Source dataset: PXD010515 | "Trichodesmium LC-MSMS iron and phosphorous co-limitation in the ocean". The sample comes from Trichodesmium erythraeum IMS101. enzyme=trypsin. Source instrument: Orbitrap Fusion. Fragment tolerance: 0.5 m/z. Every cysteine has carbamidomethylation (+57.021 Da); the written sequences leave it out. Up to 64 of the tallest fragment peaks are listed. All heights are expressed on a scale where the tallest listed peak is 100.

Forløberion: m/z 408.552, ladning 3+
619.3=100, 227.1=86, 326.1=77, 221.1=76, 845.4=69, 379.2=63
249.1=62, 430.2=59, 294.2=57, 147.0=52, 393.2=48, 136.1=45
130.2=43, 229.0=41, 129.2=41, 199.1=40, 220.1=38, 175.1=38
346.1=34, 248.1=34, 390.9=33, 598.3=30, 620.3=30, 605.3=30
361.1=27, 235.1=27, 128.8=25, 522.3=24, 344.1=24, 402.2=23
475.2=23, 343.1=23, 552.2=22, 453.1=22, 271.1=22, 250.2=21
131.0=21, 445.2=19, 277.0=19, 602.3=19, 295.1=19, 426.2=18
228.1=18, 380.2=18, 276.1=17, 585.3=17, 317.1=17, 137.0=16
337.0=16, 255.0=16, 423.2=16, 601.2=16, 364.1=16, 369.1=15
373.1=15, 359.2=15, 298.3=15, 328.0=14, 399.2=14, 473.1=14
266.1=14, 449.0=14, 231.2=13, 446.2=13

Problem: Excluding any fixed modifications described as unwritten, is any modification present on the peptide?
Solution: No modification to report.

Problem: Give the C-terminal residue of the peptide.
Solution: Residue: lysine (K).

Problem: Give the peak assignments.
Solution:
147.0	y1 +K
294.2	y2 +F
393.2	y3 +V
522.3	y4 +E
619.3	y5 +P
845.4	y7 +PE
423.2	y7++
379.2	b3 +LQH
605.3	b5 +PE
129.2	y1-H2O
276.1	y2-H2O
361.1	b3-H2O
380.2	b3 isotope
620.3	y5 isotope

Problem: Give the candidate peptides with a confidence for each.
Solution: LQHPEPEVFK
Est. probability: 99%

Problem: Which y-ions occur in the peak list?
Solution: y1, y2, y3, y4, y5 and y7.

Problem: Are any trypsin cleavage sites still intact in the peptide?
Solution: Missed sites: 0.

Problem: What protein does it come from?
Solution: MotA/TolQ/ExbB proton channel (Tery_4448, Q10WD9), residues 82 to 91.